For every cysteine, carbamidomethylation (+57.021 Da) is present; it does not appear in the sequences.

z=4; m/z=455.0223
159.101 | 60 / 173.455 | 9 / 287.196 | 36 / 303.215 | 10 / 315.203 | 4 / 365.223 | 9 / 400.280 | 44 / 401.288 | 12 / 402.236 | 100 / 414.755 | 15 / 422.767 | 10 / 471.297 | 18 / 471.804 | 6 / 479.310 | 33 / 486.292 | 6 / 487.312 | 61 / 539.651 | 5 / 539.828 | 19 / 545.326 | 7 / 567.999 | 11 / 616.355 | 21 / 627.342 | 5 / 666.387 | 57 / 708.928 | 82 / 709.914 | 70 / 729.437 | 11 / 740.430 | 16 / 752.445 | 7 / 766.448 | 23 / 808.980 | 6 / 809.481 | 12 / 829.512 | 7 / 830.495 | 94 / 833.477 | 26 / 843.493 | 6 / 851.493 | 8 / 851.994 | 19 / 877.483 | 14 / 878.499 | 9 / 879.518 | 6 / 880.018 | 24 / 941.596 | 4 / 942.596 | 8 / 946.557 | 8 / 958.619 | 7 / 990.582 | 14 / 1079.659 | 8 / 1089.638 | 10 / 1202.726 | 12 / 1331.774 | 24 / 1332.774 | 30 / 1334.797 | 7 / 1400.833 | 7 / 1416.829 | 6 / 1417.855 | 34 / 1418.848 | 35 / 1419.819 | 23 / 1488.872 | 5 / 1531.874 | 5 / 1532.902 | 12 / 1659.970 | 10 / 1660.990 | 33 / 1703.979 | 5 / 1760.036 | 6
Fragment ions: {"y2": 303.215, "z1": 159.101, "z2": 287.196, "z3": 400.280, "z4": 487.312, "z5": 616.355, "z6": 729.437, "z6^2": 365.223, "z7^2": 414.755, "z8": 941.596, "z8^2": 471.297, "z9^2": 539.828, "z12": 1416.829, "z12^2": 708.928, "z13^2": 752.445, "z15^2": 851.493, "z15^3": 567.999, "c3": 315.203, "c4": 402.236, "c6": 627.342, "c7": 740.430, "c8": 877.483, "c9": 990.582, "c10": 1089.638, "c10^2": 545.326, "c11": 1202.726, "c12": 1331.774, "c12^2": 666.387, "c13^2": 709.914, "c14": 1531.874, "c14^2": 766.448, "c15": 1659.970, "c15^2": 830.495, "z3+H": 401.288, "z7+H": 829.512, "z8+H": 942.596, "z9+H": 1079.659, "z12+H": 1417.855, "c12 13C": 1332.774, "z12+H 13C": 1418.848}
Putative IDs:
- VTPSQPLHIVLESLKR: 99%
Modified residues: none | Elemental formula: C82H141N23O23 | Calculated mass: 1816.0571 Da | Precursor mass error: +1.7 ppm | Cleavages seen: 13 of 15 | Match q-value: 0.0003 | Protein match: Dual specificity protein phosphatase 10 (Dusp10, Q9ESS0) | Location: 247-262 | Taxon: Mus musculus | Neutral mass: 1816.060 Da

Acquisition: Sample: Mus musculus. Recorded for this sample: run type: fraction series; strain: C57BL/6; material: cerebellum; extract: synaptosome fraction; treatment: DSSO cross-linking; fraction: SCX fraction 18. Enzyme used for proteolysis: trypsin. Which instrument and fragmentation? LTQ Orbitrap Elite and ETD.